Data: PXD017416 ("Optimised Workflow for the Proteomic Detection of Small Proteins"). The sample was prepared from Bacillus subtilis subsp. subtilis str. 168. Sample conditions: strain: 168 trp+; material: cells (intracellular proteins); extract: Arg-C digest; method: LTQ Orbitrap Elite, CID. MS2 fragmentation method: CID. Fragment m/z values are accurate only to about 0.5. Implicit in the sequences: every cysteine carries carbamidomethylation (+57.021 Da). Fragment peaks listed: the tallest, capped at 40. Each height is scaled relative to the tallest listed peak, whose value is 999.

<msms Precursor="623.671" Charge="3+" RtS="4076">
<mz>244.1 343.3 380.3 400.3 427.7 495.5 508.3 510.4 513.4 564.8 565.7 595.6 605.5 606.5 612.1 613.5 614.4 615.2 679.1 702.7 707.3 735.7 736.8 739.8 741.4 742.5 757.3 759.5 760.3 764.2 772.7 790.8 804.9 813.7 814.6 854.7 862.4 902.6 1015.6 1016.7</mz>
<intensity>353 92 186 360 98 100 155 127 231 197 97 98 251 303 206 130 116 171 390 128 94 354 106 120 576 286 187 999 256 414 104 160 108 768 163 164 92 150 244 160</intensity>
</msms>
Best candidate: DLKWDDELLDILGVPK (confident, 99%)
Modifications: none | Molecular formula: C86H137N19O27 | Theoretical neutral mass: 1867.9931 Da | Explained intensity: 61% | Protein: Glycerol kinase (glpK, P18157) | Location: 195-210 | Protein's organism: Bacillus subtilis | Precursor neutral mass: 1867.991 Da
Peak labels: 244.1: y2; 343.3: y3; 400.3: y4; 427.7: y8(2+); 508.3: b8(2+); 513.4: y5; 564.8: b9(2+); 606.5: y11(2+); 613.5: b10-H2O(2+); 679.1: b11(2+); 735.7: b12(2+); 741.4: y7; 742.5: y7+i; 757.3: y13(2+); 764.2: b13(2+); 813.7: b14(2+); 854.7: y8; 862.4: b15(2+); 902.6: b7; 1015.6: b8; 1016.7: b8+i